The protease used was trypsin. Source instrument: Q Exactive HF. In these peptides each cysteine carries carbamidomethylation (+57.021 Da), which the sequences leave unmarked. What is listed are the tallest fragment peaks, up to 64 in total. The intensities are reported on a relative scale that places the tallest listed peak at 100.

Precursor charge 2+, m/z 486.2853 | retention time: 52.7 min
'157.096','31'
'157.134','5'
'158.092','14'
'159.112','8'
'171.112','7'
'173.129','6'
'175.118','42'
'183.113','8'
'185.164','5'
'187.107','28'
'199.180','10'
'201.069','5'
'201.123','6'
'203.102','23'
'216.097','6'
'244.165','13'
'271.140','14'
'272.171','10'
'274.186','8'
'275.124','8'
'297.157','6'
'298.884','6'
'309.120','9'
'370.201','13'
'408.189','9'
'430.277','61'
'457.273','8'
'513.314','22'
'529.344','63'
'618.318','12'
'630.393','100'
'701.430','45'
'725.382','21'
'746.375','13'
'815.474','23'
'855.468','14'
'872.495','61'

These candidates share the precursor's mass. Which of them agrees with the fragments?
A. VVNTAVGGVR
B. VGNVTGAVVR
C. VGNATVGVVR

Answer: C

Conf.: high
Fragment ions: 157.096: b2 | 158.092: y1-NH3 | 173.129: TV-CO internal | 175.118: y1 | 183.113: TV-H2O internal | 201.123: TV internal | 271.140: b3 | 274.186: y2 | 430.277: y4 | 529.344: y5 | 630.393: y6 | 701.430: y7 | 815.474: y8 | 855.468: y9-NH3 | 872.495: y9